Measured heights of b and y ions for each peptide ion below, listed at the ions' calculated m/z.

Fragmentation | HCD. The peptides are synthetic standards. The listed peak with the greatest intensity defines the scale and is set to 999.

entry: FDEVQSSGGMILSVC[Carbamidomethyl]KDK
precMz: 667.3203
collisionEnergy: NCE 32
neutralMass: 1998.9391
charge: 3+
moz: [147.113,262.140,263.103,390.235,392.145,425.229,481.771,491.214,550.265,604.312,619.272,647.828,649.334,691.344,736.366,755.374,804.908,849.450,869.429,869.911,907.379,926.943,927.424,962.534,1038.420,1093.574,1150.596,1207.617,1294.649,1381.681]
I: [145,95,999,85,811,66,18,152,310,146,20,235,204,569,660,495,260,679,266,217,22,160,143,248,21,34,91,139,115,182]
ann: ["y1","y2","b2","y3","b3","y7(2+)","y8(2+)","b4","y4","y11(2+)","b5","y12(2+)","y5","y13(2+)","y6","y14(2+)","y15(2+)","y7","y16(2+)","b16(2+)","b9","y17(2+)","b17(2+)","y8","b10","y9","y10","y11","y12","y13"]

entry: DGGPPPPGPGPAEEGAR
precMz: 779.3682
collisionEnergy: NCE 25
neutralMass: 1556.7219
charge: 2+
moz: [175.119,230.077,303.178,327.130,424.183,432.220,519.254,521.235,561.263,567.781,616.307,618.288,664.833,675.310,693.344,721.855,729.353,772.362,786.374,829.384,883.427,940.448,1037.501,1126.516,1134.554,1231.607,1383.618]
I: [16,35,45,127,215,31,11,77,19,148,375,14,999,75,158,41,33,13,16,20,183,88,230,16,440,382,11]
ann: ["y1","b3","y3","b4","b5","y4","y11(2+)","b6","y5","y12(2+)","y13(2+)","b7","y14(2+)","b8","y15(2+)","y16(2+)","y7","b9","y8","b10","y9","y10","y11","b13","y12","y13","b16"]

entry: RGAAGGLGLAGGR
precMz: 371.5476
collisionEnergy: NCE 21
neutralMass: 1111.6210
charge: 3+
moz: [175.119,180.603,207.116,232.140,235.627,237.145,265.656,285.167,289.162,292.169,320.680,322.198,356.204,360.199,377.222,412.741,413.226,470.247,473.283,530.305,583.331,640.353,643.389,700.410,753.437]
I: [25,41,5,21,23,66,37,2,450,71,127,7,13,999,38,9,32,600,139,422,212,802,4,2,102]
ann: ["y1","y4(2+)","b5(2+)","y2","b6(2+)","y5(2+)","y6(2+)","b3","y3","b7(2+)","b8(2+)","y7(2+)","b4","y4","b9(2+)","b10(2+)","b5","b6","y5","y6","b7","b8","y7","y8","b9"]